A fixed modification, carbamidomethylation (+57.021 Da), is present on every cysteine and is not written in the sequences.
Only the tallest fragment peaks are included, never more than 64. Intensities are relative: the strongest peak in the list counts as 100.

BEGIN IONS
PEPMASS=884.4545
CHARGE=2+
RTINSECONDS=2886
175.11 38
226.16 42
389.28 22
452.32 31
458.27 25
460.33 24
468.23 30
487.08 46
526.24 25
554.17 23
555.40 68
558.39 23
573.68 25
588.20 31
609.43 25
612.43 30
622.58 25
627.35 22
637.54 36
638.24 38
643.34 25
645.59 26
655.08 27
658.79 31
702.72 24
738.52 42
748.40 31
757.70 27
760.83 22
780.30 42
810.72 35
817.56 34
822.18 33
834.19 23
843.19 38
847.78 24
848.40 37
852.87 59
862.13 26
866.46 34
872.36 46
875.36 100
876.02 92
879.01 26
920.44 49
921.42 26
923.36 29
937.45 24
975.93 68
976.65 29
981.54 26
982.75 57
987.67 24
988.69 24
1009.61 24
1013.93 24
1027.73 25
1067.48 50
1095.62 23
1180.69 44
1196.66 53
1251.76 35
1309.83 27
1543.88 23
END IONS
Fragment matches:
| m/z | ion |
|---|---|
| 175.11 | y1 +R |
| 748.40 | y7 |
| 920.44 | y9 +GD |
| 1067.48 | y10 +F |
| 1180.69 | y11 +L |
| 1251.76 | y12 +A |
| 226.16 | b2 +KP |
| 588.20 | b5 +QYA |
| 848.40 | b7 +LF |
| 875.36 | precursor-H2O++ |
| 921.42 | y9 isotope |
Top candidate: KPQYALFGDTVNTASR
Estimated probability: 0.90
Mods: none
Calculated mass: 1766.8951 Da
Intensity explained: 22%
Protein match: guanylate cyclase (TGME49_254370, S8GT16)
Protein positions: 3133-3148
Organism: Toxoplasma gondii
Precursor neutral mass: 1766.894 Da
Stretches of unproven order: K1-P2, Q3-Y4, G8-D9, T10-S15

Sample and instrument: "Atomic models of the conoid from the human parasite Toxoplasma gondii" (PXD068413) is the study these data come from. Source organism: Toxoplasma gondii. The sample was digested using trypsin. The mass spectrometer was Orbitrap Eclipse. MS2 resolution: low (0.5 m/z tolerance).